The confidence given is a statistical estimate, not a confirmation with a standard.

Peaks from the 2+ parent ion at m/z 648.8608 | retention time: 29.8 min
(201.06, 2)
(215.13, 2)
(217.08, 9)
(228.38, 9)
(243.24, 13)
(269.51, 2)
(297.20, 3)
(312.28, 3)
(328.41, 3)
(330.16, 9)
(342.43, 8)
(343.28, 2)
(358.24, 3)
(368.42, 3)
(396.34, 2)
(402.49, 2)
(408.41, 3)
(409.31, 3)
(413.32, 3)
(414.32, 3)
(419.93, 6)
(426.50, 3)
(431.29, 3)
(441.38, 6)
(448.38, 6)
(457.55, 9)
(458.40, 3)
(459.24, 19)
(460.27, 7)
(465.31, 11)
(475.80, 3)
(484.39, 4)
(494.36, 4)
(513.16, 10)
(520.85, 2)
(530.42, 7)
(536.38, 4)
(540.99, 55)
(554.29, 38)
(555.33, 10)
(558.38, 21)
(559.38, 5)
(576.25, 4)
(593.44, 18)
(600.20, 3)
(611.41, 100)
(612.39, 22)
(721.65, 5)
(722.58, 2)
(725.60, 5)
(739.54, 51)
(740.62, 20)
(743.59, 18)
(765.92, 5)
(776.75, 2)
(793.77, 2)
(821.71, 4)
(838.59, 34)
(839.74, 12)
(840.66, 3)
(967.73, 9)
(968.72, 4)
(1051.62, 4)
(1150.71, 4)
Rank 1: TDLEVKGPPNVK
Assignment confidence: confident
Next best: -
Molecular formula: C57H97N15O19; Precursor mass error: -1.1 ppm; Bond coverage: 9 of 11; Taxon: Sus scrofa; Precursor neutral mass: 1295.707 Da; Order not shown by the fragments: T1-D2, P9-N10
Assigned peaks: 217.08 = b2 | 228.38 = y2-H2O | 312.28 = b3-H2O | 330.16 = b3 | 419.93 = y8 2+ | 431.29 = a4 | 441.38 = b4-H2O | 457.55 = y4 | 458.40 = y4 iso1 | 459.24 = b4 | 460.27 = b4 iso1 | 484.39 = y9 2+ | 530.42 = a5 | 536.38 = y5-H2O | 540.99 = y10 2+ | 554.29 = y5 | 555.33 = y5 iso1 | 558.38 = b5 | 559.38 = b5 iso1 | 593.44 = y6-H2O | 611.41 = y6 | 612.39 = y6 iso1 | 739.54 = y7 | 740.62 = y7 iso1 | 743.59 = b7 | 838.59 = y8 | 839.74 = y8 iso1 | 967.73 = y9 | 968.72 = y9 iso1 | 1051.62 = b10 | 1150.71 = b11

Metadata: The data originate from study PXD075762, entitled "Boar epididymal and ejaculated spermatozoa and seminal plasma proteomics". The specimen is from Sus scrofa domesticus. Recorded for this sample: strain: Pietrain; material: epididymal spermatozoa; health: mature fertile; fraction: gel band 14; extract: SDS extraction, SDS-PAGE in-gel tryptic digest. Digest: trypsin. Data were collected with CID fragmentation on LTQ Orbitrap Velos. MS2 resolution: low (0.5 m/z tolerance).